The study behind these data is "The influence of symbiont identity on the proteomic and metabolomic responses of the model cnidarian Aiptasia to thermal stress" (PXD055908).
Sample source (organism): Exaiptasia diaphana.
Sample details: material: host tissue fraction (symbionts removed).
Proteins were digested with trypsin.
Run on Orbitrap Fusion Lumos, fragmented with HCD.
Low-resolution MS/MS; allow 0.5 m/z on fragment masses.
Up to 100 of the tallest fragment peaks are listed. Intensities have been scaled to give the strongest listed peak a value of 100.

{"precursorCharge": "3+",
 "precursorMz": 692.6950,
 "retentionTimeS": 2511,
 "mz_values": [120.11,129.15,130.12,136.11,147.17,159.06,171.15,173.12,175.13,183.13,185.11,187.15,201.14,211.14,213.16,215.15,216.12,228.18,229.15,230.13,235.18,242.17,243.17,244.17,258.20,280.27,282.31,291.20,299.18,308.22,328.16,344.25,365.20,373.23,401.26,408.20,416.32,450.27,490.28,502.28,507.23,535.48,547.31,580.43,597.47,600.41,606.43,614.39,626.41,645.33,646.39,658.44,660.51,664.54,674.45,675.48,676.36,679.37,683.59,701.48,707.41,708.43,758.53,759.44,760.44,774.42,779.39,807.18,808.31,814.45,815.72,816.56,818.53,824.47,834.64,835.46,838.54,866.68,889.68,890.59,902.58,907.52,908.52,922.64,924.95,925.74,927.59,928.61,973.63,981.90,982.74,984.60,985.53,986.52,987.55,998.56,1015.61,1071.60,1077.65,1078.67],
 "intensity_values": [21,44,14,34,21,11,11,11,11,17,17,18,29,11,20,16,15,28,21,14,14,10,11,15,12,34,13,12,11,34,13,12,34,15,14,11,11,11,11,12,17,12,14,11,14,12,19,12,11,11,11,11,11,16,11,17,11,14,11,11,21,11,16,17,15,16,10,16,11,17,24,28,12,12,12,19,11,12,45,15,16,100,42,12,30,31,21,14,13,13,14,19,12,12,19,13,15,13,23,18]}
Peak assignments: 120.11 -> imm(F); 129.15 -> y1-H2O; 147.17 -> y1; 228.18 -> b2; 299.18 -> b3; 416.32 -> y3; 600.41 -> y10²⁺; 645.33 -> y5; 701.48 -> y12²⁺; 758.53 -> y13²⁺; 774.42 -> y6; 889.68 -> y15²⁺; 902.58 -> y7; 924.95 -> y16²⁺; 981.90 -> y17²⁺; 1015.61 -> y8
What it could be:
* INAFDNSDALLKENDRLK (secure)
Matched intensity: 19%; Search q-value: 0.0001; Protein match: Uncharacterized protein (A0A913XQA7); Precursor neutral mass: 2075.063 Da